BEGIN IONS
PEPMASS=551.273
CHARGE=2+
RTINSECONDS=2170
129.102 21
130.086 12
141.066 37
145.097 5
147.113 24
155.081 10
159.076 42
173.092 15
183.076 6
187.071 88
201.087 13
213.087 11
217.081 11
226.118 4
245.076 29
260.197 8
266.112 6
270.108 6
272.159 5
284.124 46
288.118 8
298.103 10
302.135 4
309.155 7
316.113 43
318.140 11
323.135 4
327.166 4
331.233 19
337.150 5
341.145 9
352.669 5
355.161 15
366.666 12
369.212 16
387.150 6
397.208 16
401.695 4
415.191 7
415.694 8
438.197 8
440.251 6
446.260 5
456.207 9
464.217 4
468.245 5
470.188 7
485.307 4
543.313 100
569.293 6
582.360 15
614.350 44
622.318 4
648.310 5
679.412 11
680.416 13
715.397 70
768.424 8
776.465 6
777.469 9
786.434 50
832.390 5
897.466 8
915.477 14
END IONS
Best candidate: ADEATAPDAIK
Confidence: very high, 99%
Runners-up: none found
Mods: none; Theoretical neutral mass: 1100.5350 Da; Bond coverage: 9 of 10; Protein: Uncharacterized protein (AXG93_1923s1160, A0A176VCI4); Taxon: Marchantia polymorpha; Neutral mass: 1100.531 Da
Explained peaks: 147.113 is y1 +K; 260.197 is y2 +I; 331.233 is y3 +A; 446.260 is y4 +D; 543.313 is y5 +P; 272.159 is y5^2; 614.350 is y6 +A; 715.397 is y7 +T; 786.434 is y8 +A; 915.477 is y9 +E; 187.071 is b2 +AD; 316.113 is b3 +E; 387.150 is b4 +A; 129.102 is y1-H2O; 130.086 is y1-NH3; 768.424 is y8-H2O; 897.466 is y9-H2O; 298.103 is b3-H2O; 470.188 is b5-H2O; 159.076 is a2; 288.118 is a3; 145.097 is int(AT-CO); 155.081 is int(AT-H2O); 173.092 is int(AT); 183.076 is int(EA-H2O); 201.087 is int(EA); 213.087 is int(PD); 217.081 is int(DE-CO); 245.076 is int(DE); 284.124 is int(APD); 302.135 is int(EAT); 355.161 is int(APDA); 397.208 is int(PDAI)

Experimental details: Species of origin: Marchantia polymorpha. Digestion enzyme: trypsin. The instrument in this experiment was Orbitrap Exploris 480; ions were fragmented by HCD.